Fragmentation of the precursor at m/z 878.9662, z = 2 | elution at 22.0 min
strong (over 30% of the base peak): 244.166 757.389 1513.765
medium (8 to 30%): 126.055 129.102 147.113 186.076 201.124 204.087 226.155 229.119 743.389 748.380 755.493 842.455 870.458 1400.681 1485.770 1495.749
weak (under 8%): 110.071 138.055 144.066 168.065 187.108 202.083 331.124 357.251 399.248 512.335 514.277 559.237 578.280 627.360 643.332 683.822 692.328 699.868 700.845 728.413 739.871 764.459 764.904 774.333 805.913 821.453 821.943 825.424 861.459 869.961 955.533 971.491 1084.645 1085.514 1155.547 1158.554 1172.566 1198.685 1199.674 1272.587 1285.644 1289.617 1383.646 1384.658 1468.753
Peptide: DISNENTIDRNKIPK [99%]
Modifications: none; Intensity explained: 75%; Bonds covered: 11 of 14; Species: Diaphorina citri; Observed mass: 1755.918 Da
Matched peaks: 147.11 y1 +K | 244.17 y2 +P | 357.25 y3 +I | 755.49 y6 +RNK | 1084.65 y9 +TID | 1198.69 y10 +N | 764.90 y13^2+ +SNE | 821.45 y14^2+ +I | 229.12 b2 +DI | 559.24 b5 +SNE | 774.33 b7 +NT | 1158.55 b10 +IDR | 1272.59 b11 +N | 1400.68 b12 +K | 700.85 b12^2+ | 1513.77 b13 +I | 757.39 b13^2+ | 805.91 b14^2+ +P | 129.10 y1-H2O | 226.16 y2-H2O | 1383.65 b12-NH3 | 692.33 b12-NH3^2+ | 1495.75 b13-H2O | 748.38 b13-H2O^2+ | 201.12 a2 | 1485.77 a13 | 869.96 parent-H2O^2+ | 870.46 parent-NH3^2+ | 202.08 internal SN | 331.12 internal SNE | 399.25 internal RNK | 512.34 internal RNKI | 514.28 internal DRNK | 1384.66 b12-NH3 isotope

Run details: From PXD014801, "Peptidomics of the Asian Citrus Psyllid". The sample comes from Diaphorina citri. Was there a digestion step? No, the peptides were measured without protease treatment. The mass spectrometer was Orbitrap Fusion Lumos.